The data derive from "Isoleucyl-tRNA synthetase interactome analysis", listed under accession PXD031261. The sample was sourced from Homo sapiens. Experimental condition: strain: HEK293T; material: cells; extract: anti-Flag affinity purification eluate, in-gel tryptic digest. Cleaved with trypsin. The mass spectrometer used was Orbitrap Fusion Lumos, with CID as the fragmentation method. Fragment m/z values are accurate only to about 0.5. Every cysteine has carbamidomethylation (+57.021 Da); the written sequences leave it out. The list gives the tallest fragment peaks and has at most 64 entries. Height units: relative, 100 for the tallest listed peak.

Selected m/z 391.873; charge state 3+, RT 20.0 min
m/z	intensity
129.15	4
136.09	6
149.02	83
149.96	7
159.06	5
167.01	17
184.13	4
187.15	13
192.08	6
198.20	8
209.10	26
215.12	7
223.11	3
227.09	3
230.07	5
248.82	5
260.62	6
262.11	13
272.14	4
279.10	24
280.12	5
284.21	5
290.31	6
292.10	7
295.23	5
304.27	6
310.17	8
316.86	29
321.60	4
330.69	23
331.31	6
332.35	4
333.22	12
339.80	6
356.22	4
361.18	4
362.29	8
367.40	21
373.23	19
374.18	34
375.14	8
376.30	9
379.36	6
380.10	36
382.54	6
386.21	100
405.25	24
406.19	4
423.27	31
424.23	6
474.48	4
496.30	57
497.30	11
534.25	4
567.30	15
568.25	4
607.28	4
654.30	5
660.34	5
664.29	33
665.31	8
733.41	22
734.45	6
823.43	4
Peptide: LLRHSSM[Oxidation]ADK (fair, 75%)
Neutral mass: 1172.597 Da
Marked peaks:
129.15	4	y1-H2O
136.09	6	none
149.02	83	none
149.96	7	none
159.06	5	none
167.01	17	none
184.13	4	none
187.15	13	none
192.08	6	none
198.20	8	none
209.10	26	b2-H2O
215.12	7	none
223.11	3	none
227.09	3	b2
230.07	5	none
248.82	5	none
260.62	6	none
262.11	13	y2
272.14	4	none
279.10	24	none
280.12	5	none
284.21	5	y5 2+
290.31	6	none
292.10	7	none
295.23	5	none
304.27	6	b5 2+
310.17	8	none
316.86	29	y8 3+
321.60	4	none
330.69	23	none
331.31	6	none
332.35	4	none
333.22	12	y3
339.80	6	none
356.22	4	none
361.18	4	none
362.29	8	none
367.40	21	none
373.23	19	none
374.18	34	none
375.14	8	none
376.30	9	none
379.36	6	none
380.10	36	none
382.54	6	none
386.21	100	precursor-H2O 3+
405.25	24	none
406.19	4	none
423.27	31	none
424.23	6	none
474.48	4	y8 2+
496.30	57	none
497.30	11	none
534.25	4	none
567.30	15	y5
568.25	4	y5 isotope
607.28	4	b5
654.30	5	y6
660.34	5	none
664.29	33	none
665.31	8	none
733.41	22	none
734.45	6	none
823.43	4	none